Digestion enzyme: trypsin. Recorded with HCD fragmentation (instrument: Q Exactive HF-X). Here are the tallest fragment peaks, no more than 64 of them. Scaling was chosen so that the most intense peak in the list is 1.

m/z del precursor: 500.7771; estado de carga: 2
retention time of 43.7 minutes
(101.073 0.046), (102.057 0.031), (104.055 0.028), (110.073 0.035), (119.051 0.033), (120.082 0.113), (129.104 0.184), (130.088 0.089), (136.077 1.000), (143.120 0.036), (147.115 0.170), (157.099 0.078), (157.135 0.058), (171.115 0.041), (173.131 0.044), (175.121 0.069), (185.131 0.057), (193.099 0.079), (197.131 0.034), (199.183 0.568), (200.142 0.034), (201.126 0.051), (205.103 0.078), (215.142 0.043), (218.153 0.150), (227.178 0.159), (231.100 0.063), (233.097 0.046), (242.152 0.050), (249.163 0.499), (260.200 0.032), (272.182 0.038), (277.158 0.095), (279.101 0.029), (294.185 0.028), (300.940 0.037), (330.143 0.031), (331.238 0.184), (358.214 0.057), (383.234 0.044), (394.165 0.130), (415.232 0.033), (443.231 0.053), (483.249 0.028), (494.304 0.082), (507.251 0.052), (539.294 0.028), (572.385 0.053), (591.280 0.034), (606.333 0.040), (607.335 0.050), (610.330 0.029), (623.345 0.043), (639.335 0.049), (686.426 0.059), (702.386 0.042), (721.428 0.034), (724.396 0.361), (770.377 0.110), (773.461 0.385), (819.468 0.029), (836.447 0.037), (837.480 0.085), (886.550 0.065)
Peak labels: Imm-E 102.06; y1-H2O+ 129.10; y1-NH3+ 130.09; Imm-Y 136.08; y1+ 147.12; int LA-CO 157.14; int LA 185.13; int LT-H2O 197.13; y2-H2O+ 200.14; y2-NH3+ 201.13; int LT 215.14; y2+ 218.15; int TE 231.10; a2+ 249.16; b2+ 277.16; y3+ 331.24; int TEY 394.17; y4+ 494.30; b4+ 507.25; y5+ 623.35; y6+ 724.40; y7-H2O+ 819.47; y7+ 837.48
ID: YLTEYLAK
ID confidence: very strong, 99%
Mods: none
Intensity explained: 55%
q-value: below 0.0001
Source protein: M20/M25/M40 family metallo-hydrolase (KII88_09375, A0AB35G1Q2)
Organism: Leuconostoc gelidum